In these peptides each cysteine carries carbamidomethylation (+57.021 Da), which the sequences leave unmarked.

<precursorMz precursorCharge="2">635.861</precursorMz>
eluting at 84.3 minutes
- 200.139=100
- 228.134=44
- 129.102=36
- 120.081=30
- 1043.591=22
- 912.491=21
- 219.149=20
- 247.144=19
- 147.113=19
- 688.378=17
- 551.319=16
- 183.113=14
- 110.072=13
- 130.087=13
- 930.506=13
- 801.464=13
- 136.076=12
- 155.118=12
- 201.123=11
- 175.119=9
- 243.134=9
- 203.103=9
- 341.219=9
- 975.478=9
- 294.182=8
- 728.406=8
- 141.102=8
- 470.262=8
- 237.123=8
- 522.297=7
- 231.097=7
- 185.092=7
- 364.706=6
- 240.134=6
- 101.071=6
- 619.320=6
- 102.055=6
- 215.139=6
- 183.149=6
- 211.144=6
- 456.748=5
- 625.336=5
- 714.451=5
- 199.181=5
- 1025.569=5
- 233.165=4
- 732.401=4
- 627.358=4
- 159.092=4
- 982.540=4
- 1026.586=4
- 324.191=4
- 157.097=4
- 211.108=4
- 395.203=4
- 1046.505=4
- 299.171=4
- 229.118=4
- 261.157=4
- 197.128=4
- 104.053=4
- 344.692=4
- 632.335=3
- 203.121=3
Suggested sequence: NILEIHGSLFK [0.99]
Cleavages seen: 7 of 10 | Protein's organism: Dicentrarchus labrax | Measured neutral mass: 1269.707 Da | Residues the ladder does not order: N1-I2, G7-L9
Peak labels: 147.113 = y1, 294.182 = y2, 551.319 = y5, 688.378 = y6, 344.692 = y6²⁺, 801.464 = y7, 930.506 = y8, 1043.591 = y9, 522.297 = y9²⁺, 228.134 = b2, 341.219 = b3, 470.262 = b4, 129.102 = y1-H2O, 130.087 = y1-NH3, 912.491 = y8-H2O, 456.748 = y8-H2O²⁺, 1025.569 = y9-H2O, 211.108 = b2-NH3, 324.191 = b3-NH3, 200.139 = a2, 183.113 = SL-H2O internal, 201.123 = SL internal, 215.139 = LE-CO internal, 243.134 = LE internal, 395.203 = IHGS internal, 102.055 = imm(E), 110.072 = imm(H), 120.081 = imm(F)

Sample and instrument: Sample origin: Dicentrarchus labrax. The protease used was trypsin. Which instrument? Q Exactive.